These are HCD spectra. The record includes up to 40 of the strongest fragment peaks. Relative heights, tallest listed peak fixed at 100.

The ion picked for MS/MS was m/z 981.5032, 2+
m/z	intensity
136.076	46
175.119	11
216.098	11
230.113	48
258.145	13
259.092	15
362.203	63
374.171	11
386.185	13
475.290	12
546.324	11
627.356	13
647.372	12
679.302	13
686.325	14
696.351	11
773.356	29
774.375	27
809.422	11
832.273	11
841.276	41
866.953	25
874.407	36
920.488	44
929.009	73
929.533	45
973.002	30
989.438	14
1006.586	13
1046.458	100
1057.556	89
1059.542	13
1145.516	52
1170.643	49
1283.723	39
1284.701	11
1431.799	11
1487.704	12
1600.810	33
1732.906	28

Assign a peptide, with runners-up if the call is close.
TQSTNFLIHC[+57.0215]LTALSQK, probability 90%

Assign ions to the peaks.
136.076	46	unassigned
175.119	11	unassigned
216.098	11	int(QS)
230.113	48	b2+
258.145	13	y2-NH3+
259.092	15	unassigned
362.203	63	y3+
374.171	11	unassigned
386.185	13	unassigned
475.290	12	y4+
546.324	11	y5+
627.356	13	unassigned
647.372	12	y6+
679.302	13	b6+
686.325	14	unassigned
696.351	11	unassigned
773.356	29	unassigned
774.375	27	b7-H2O+
809.422	11	unassigned
832.273	11	unassigned
841.276	41	unassigned
866.953	25	y15++
874.407	36	unassigned
920.488	44	y8+
929.009	73	unassigned
929.533	45	unassigned
973.002	30	precursor-NH3++
989.438	14	unassigned
1006.586	13	unassigned
1046.458	100	unassigned
1057.556	89	y9+
1059.542	13	unassigned
1145.516	52	unassigned
1170.643	49	y10+
1283.723	39	y11+
1284.701	11	unassigned
1431.799	11	unassigned
1487.704	12	unassigned
1600.810	33	b14+
1732.906	28	y15+

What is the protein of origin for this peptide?
Unconventional myosin-IXb (MYO9B, Q13459), residues 246 to 262.